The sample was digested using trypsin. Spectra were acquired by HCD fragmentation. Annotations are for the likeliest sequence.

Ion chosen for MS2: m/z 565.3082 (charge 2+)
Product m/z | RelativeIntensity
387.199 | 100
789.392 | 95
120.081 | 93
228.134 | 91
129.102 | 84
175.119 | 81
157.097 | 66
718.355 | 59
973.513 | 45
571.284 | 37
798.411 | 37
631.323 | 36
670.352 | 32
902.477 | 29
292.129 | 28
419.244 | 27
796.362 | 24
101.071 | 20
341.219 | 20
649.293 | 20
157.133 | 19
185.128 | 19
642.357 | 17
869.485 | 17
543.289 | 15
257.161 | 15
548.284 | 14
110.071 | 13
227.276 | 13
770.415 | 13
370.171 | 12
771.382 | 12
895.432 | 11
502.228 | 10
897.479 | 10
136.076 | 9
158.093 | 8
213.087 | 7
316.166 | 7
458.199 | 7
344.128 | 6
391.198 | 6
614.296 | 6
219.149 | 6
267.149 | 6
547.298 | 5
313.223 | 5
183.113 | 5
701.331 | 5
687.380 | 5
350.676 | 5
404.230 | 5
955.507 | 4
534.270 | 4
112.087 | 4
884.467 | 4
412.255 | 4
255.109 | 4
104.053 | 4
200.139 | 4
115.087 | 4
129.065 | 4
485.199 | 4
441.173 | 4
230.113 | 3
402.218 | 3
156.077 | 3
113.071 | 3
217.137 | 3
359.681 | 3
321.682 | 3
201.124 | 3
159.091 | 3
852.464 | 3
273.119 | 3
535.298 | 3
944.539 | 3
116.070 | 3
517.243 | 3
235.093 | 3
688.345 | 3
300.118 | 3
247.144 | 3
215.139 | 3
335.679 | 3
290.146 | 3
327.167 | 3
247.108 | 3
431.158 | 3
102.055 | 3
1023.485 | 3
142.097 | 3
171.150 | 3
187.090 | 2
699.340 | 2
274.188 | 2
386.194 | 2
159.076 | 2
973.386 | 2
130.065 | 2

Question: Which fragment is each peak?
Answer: [(104.053, "Imm-M"), (112.087, "Imm-R-NH3"), (129.102, "a1"), (157.097, "b1"), (157.133, "internal AL-CO"), (158.093, "y1-NH3"), (159.076, "internal AS"), (175.119, "y1"), (185.128, "internal AL"), (200.139, "a2"), (213.087, "internal PD"), (228.134, "b2"), (300.118, "internal SPD"), (313.223, "a3"), (316.166, "y5^2+"), (341.219, "b3"), (344.128, "internal PDM"), (350.676, "y6-H2O^2+"), (359.681, "y6^2+"), (386.194, "y7-H2O^2+"), (402.218, "y3-NH3"), (412.255, "b4"), (419.244, "y3"), (431.158, "internal SPDM"), (517.243, "y4-NH3"), (534.270, "y4"), (614.296, "y5-NH3"), (631.323, "y5"), (701.331, "y6-NH3"), (718.355, "y6"), (771.382, "y7-H2O"), (789.392, "y7"), (884.467, "y8-H2O"), (902.477, "y8"), (973.513, "y9")]

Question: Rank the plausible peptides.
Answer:
1. (+43.01)-IALASPDMIR | 0.90

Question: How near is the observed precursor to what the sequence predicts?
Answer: That is an error of +5.1 ppm, since the calculated m/z is 565.3053.

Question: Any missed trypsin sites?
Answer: No, none.

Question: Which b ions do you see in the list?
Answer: b1, b2, b3 and b4.